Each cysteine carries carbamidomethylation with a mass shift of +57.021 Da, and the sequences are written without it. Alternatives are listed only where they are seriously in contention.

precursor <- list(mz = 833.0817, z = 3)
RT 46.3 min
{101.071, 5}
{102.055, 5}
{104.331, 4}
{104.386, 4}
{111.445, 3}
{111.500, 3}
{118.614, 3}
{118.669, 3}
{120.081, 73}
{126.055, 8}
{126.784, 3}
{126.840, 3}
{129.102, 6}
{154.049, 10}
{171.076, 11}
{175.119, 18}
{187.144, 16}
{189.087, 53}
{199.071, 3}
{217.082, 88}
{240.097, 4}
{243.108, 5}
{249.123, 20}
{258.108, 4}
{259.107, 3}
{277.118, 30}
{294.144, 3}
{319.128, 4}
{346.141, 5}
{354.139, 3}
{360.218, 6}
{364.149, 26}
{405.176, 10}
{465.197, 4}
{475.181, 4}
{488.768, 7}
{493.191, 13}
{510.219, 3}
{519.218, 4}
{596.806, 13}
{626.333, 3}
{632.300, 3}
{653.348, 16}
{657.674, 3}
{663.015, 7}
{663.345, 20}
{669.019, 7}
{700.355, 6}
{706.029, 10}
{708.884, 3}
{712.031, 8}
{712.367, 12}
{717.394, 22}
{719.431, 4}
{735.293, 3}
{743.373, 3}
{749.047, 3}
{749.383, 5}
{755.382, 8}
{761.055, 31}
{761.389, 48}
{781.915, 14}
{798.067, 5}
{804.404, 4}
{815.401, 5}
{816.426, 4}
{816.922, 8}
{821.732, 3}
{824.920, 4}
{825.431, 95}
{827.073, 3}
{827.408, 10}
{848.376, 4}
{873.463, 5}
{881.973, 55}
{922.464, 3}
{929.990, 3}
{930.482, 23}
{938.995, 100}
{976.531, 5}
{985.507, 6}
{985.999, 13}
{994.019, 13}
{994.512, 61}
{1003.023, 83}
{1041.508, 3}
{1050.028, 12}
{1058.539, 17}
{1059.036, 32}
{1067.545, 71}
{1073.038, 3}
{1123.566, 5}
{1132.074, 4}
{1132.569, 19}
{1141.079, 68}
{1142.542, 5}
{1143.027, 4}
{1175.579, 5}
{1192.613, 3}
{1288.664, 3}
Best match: SEFEQNLSEKLSEQELQFRR [high]
Modified residues: none
Mass error: -0.5 ppm
Matched intensity: 84%
Backbone bonds with an ion: 13 of 19
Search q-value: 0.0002
Peak labels: 175.119: y1 | 719.431: y5 | 360.218: y5²⁺ | 976.531: y7 | 488.768: y7²⁺ | 1192.613: y9 | 596.806: y9²⁺ | 653.348: y10²⁺ | 717.394: y11²⁺ | 781.915: y12²⁺ | 825.431: y13²⁺ | 881.973: y14²⁺ | 938.995: y15²⁺ | 1003.023: y16²⁺ | 1067.545: y17²⁺ | 712.031: y17³⁺ | 1141.079: y18²⁺ | 761.055: y18³⁺ | 217.082: b2 | 364.149: b3 | 493.191: b4 | 735.293: b6 | 848.376: b7 | 1175.579: y9-NH3 | 1288.664: y10-NH3 | 708.884: y11-NH3²⁺ | 816.426: y13-H2O²⁺ | 816.922: y13-NH3²⁺ | 873.463: y14-NH3²⁺ | 929.990: y15-H2O²⁺ | 930.482: y15-NH3²⁺ | 994.019: y16-H2O²⁺ | 994.512: y16-NH3²⁺ | 1058.539: y17-H2O²⁺ | 1059.036: y17-NH3²⁺ | 1132.074: y18-H2O²⁺ | 1132.569: y18-NH3²⁺ | 199.071: b2-H2O | 346.141: b3-H2O | 475.181: b4-H2O | 189.087: a2 | 465.197: a4 | 827.073: prec-H2O³⁺ | 827.408: prec-NH3³⁺ | 240.097: internal-EQ-H2O | 243.108: internal-QN | 249.123: internal-EF-CO | 258.108: internal-EQ | 259.107: internal-EF-H2O | 277.118: internal-EF | 405.176: internal-FEQ | 519.218: internal-FEQN | 101.071: immonium Q | 102.055: immonium E | 120.081: immonium F | 712.367: y17³⁺ 13C | 761.389: y18³⁺ 13C

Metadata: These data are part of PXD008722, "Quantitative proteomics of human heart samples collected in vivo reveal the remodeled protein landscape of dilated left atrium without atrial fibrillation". Origin (species): Homo sapiens. Sample conditions: material: right atrium biopsy; clinical group: mitral valve regurgitation; fraction: 11. The protein sample was treated with trypsin for digestion. The peptide ions were fragmented by HCD; the mass spectrometer was Q Exactive.